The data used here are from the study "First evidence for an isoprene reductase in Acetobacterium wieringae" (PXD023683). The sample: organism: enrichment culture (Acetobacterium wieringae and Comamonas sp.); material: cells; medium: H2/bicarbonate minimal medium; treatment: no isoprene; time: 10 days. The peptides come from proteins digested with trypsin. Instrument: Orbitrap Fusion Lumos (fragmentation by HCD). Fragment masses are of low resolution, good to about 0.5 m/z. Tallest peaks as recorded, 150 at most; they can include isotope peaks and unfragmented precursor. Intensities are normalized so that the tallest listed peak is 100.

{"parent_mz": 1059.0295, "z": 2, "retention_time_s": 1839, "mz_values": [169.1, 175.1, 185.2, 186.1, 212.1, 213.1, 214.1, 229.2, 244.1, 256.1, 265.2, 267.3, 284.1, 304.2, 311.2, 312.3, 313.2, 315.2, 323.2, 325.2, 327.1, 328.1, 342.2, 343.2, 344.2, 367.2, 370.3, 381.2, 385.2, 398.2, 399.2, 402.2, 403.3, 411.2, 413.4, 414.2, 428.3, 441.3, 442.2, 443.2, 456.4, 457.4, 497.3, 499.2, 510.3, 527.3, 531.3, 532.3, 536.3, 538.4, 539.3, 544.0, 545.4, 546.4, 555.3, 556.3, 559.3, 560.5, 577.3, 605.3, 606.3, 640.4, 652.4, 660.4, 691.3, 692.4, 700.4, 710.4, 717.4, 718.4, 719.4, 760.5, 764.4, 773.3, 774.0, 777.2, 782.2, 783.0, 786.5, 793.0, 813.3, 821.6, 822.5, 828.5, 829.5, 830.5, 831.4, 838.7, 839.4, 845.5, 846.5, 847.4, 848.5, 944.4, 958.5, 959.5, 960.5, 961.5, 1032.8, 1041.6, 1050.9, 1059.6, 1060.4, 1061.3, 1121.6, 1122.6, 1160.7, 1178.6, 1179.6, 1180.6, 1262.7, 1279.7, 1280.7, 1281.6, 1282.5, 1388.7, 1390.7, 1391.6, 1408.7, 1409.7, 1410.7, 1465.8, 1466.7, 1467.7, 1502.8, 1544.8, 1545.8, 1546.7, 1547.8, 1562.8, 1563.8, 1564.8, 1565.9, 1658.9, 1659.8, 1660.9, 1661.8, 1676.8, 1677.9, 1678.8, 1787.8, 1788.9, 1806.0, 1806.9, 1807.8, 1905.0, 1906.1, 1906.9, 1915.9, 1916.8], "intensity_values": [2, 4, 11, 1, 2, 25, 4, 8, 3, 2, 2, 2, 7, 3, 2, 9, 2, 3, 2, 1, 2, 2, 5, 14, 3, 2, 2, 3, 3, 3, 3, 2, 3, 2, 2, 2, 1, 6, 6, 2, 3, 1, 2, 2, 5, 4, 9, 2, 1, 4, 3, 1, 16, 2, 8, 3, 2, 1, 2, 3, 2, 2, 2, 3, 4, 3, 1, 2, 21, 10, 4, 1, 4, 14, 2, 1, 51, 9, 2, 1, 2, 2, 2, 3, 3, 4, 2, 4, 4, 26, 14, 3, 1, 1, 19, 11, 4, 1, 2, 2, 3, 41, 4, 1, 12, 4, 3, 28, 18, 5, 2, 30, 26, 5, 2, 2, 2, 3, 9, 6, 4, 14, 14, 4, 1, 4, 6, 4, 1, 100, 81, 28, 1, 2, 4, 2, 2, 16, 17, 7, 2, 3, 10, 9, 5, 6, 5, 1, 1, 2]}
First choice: VIVENPGETGYIQGEQVER (prob. 99%)
Modifications: none
Molecular formula: C91H145N25O33
Monoisotopic mass: 2116.0437 Da
Error: +0.4 ppm
Intensity explained: 65%
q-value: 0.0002
Assignments: 175.1 y1; 185.2 a2; 213.1 b2; 304.2 y2; 312.3 b3; 385.2 y3-H2O; 403.3 y3; 441.3 b4; 527.3 a5; 531.3 y4; 532.3 y4 13C; 538.4 b5-NH3; 555.3 b5; 556.3 b5 13C; 660.4 y5; 717.4 y6; 718.4 y6 13C; 782.2 y14 2+; 821.6 b8-NH3; 828.5 y7-NH3; 845.5 y7; 846.5 y7 13C; 958.5 y8; 959.5 y8 13C; 1121.6 y9; 1122.6 y9 13C; 1160.7 y10-H2O; 1178.6 y10; 1179.6 y10 13C; 1279.7 y11; 1280.7 y11 13C; 1390.7 y12-H2O; 1391.6 y12-NH3; 1408.7 y12; 1409.7 y12 13C; 1465.8 y13; 1466.7 y13 13C; 1544.8 y14-H2O; 1545.8 y14-NH3; 1546.7 y14-NH3 13C; 1562.8 y14; 1563.8 y14 13C; 1659.8 y15-NH3; 1660.9 y15-NH3 13C; 1676.8 y15; 1677.9 y15 13C; 1788.9 y16-NH3; 1806.0 y16; 1806.9 y16 13C; 1905.0 y17; 1906.1 y17 13C